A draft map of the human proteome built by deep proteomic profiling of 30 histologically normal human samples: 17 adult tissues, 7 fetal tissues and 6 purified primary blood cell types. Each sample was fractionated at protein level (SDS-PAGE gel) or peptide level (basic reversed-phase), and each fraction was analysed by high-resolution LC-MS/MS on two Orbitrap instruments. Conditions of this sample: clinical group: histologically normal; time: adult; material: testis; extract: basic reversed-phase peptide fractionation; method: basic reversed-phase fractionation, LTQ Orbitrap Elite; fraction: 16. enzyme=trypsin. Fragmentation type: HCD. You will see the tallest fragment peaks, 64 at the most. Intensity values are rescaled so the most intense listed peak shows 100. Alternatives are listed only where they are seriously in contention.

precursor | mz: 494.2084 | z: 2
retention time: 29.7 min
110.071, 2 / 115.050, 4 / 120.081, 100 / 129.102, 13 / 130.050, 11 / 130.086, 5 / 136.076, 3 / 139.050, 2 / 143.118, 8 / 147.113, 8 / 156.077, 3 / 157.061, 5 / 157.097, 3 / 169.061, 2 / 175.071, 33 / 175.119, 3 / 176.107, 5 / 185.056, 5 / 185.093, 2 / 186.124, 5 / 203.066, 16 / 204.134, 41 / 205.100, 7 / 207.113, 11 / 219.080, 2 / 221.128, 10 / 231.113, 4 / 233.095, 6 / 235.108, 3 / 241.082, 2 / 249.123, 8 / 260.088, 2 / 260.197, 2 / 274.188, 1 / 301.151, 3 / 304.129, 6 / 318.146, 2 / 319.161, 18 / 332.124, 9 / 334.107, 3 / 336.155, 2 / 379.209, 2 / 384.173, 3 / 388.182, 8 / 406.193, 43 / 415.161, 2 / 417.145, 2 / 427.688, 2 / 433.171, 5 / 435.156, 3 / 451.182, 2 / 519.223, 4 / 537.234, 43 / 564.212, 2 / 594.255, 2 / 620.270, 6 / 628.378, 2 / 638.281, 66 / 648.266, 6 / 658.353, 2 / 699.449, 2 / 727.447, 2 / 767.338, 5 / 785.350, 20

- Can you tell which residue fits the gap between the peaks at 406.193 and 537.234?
  The step is 131.041; methionine (M) has residue mass 131.040 and matches it.

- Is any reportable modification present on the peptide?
  Modifications to report: none.

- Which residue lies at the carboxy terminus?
  It is lysine (K).

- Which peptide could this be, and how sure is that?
  1) DSFTMSDGK: 0.99

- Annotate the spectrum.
  147.11 [y1+], 204.13 [y2+], 319.16 [y3+], 406.19 [y4+], 537.23 [y5+], 638.28 [y6+], 785.35 [y7+], 203.07 [b2+], 451.18 [b4+], 129.10 [y1-H2O+], 130.09 [y1-NH3+], 186.12 [y2-H2O+], 301.15 [y3-H2O+], 388.18 [y4-H2O+], 519.22 [y5-H2O+], 620.27 [y6-H2O+], 767.34 [y7-H2O+], 384.17 [y7-H2O++], 427.69 [y8-H2O++], 185.06 [b2-H2O+], 332.12 [b3-H2O+], 433.17 [b4-H2O+], 564.21 [b5-H2O+], 175.07 [a2+], 205.10 [internal-TM-CO], 207.11 [internal-SF-CO], 219.08 [internal-MS], 221.13 [internal-FT-CO], 231.11 [internal-FT-H2O], 233.10 [internal-TM], 235.11 [internal-SF], 249.12 [internal-FT], 260.09 [internal-SDG], 318.15 [internal-SFT-H2O], 334.11 [internal-MSD], 336.16 [internal-SFT], 435.16 [internal-TMSD], 120.08 [immonium F]

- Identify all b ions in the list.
  b2 and b4.

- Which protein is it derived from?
  Piwi-like protein 2 (PIWIL2, Q8TC59), residues 440 to 448.

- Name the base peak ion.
  m/z: 120.081 | Ion: immonium F | Description: the immonium ion of phenylalanine

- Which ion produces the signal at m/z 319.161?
  m/z 319.161 corresponds to y3+, i.e. the last 3 residues (DGK), charge 1+.